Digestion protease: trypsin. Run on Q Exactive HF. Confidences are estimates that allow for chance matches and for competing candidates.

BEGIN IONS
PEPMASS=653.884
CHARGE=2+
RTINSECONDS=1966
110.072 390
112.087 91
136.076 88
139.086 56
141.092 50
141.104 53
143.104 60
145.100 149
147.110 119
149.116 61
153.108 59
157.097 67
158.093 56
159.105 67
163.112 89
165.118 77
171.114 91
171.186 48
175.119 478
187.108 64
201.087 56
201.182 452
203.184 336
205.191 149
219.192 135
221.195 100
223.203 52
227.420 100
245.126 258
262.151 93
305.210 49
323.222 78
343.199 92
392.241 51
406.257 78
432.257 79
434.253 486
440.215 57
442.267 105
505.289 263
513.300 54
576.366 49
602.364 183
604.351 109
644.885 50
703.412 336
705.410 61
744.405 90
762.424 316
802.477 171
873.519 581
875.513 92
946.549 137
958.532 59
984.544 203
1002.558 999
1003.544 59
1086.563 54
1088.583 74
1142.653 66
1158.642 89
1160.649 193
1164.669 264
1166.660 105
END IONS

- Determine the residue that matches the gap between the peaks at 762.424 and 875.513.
  The gap comes to 113.089. The residue that fits is leucine or isoleucine (L/I), residue mass 113.084.

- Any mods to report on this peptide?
  Yep: an iTRAQ 8-plex tag on the N-terminus.

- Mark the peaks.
  175.119 [y(1)], 262.151 [y(2)], 432.257 [y(4)], 602.364 [y(6)], 703.412 [y(7)], 802.477 [y(8)], 873.519 [y(9)], 434.253 [b(1)], 505.289 [b(2)], 604.351 [b(3)], 705.410 [b(4)], 762.424 [b(5)], 875.513 [b(6)], 946.549 [b(7)], 158.093 [y(1)-NH3], 245.126 [y(2)-NH3], 343.199 [y(7)-H2O²⁺], 744.405 [b(5)-H2O], 406.257 [a(1)], 576.366 [a(3)], 644.885 [p-H2O²⁺], 171.114 [internal AV], 187.108 [internal VS], 112.087 [imm R-NH3], 305.210 [whole tag]

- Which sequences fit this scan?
  (itraq8)-EAVTGIAVSR
Confidence in the match: 0.99